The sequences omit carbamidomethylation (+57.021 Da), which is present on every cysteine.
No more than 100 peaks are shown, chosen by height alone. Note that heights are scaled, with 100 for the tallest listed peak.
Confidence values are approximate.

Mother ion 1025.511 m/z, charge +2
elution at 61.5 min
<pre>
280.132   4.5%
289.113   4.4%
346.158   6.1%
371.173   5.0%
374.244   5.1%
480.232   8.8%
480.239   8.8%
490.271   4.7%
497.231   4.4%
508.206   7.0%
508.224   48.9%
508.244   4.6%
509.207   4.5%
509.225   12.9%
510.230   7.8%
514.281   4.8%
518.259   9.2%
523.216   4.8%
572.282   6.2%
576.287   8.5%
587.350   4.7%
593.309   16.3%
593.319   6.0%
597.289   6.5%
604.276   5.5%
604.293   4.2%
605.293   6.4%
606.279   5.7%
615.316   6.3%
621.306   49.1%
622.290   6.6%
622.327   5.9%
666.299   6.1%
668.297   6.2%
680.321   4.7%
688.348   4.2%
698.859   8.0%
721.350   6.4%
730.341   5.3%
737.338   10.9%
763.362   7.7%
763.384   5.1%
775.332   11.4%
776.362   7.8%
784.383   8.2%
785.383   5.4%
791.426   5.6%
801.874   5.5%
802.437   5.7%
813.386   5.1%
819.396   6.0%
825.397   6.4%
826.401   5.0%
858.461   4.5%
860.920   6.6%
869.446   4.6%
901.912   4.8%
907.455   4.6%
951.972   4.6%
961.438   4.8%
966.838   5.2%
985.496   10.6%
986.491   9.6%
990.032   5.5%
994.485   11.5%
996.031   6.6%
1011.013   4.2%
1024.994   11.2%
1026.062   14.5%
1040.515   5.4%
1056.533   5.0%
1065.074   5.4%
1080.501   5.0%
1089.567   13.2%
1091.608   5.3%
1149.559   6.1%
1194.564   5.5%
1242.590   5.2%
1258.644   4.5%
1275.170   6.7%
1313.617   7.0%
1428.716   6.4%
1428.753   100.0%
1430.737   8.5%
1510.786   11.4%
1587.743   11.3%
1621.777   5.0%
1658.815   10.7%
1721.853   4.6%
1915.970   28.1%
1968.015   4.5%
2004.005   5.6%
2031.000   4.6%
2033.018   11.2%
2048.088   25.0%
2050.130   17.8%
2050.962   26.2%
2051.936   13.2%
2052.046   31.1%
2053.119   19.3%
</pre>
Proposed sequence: QLGGSATAGLEASLGTLAGNFD, fairly high
Molecular formula: C87H140N24O33 | Precursor neutral mass: 2049.007 Da | Cleavage: one end was not made by the enzyme
Fragment matches: b_6-NH3 at 497.23, y_5 at 523.22, b_7 at 615.32, y_8-H2O at 776.36, y_9 at 907.46, b_11 at 985.50, b_11 isotope at 986.49, y_10 at 994.49, b_12 at 1056.53, y_12 at 1194.56, b_17-NH3 at 1510.79

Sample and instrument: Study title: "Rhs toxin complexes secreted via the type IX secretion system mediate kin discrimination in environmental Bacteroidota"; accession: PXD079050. Material from Chryseobacterium nematophagum was analysed. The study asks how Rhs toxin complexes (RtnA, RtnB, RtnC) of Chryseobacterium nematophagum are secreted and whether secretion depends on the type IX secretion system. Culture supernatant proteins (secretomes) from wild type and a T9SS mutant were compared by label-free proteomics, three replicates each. Sample conditions: material: culture supernatant (secreted proteins); genotype: wild type; time: overnight culture; extract: TCA precipitation. For digestion, trypsin was used. Acquired on timsTOF HT.